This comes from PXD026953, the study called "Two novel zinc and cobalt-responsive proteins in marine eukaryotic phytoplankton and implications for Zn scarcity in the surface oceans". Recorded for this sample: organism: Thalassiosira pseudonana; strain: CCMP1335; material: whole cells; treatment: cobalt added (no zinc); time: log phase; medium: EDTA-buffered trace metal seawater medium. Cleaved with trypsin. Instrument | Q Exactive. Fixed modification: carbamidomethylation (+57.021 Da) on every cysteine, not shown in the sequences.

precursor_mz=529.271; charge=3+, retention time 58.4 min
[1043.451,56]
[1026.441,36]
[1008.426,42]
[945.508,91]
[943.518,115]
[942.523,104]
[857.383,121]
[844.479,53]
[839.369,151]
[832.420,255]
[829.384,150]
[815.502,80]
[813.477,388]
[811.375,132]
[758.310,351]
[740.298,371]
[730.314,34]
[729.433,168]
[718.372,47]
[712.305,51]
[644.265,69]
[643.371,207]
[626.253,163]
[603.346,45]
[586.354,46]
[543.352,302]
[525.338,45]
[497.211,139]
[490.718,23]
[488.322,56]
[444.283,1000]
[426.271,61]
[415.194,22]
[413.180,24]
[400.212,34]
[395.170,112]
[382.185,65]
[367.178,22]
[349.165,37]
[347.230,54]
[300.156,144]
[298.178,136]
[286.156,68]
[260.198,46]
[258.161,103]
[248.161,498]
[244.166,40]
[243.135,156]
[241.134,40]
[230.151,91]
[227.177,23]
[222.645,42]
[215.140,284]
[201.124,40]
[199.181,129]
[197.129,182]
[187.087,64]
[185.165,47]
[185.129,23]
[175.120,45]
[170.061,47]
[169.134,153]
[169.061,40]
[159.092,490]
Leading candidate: EGGRDENVWVPVTK (0.99)
Modifications: none
Molecular formula: C69H108N20O23
Calculated mass: 1584.7896 Da
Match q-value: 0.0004
Protein match: Small ribosomal subunit protein uS5 (RS2, B8C8V8)
Location: 35-48
Residues whose order the peaks leave open: E1-E6, T13-K14
Fragment matches: 159.092 imm W, 169.061 b2-H2O, 169.134 internal VP-CO, 197.129 internal VP, 201.124 internal VT, 222.645 y4 2+, 230.151 y2-H2O, 248.161 y2, 258.161 internal VW-CO, 286.156 internal VW, 298.178 internal PVT, 347.230 y3, 382.185 b4-H2O, 426.271 y4-H2O, 444.283 y4, 497.211 b5-H2O, 525.338 y5-H2O, 543.352 y5, 626.253 b6-H2O, 644.265 b6, 729.433 y6, 730.314 a7, 740.298 b7-H2O, 758.310 b7, 829.384 a8, 839.369 b8-H2O, 857.383 b8, 1043.451 b9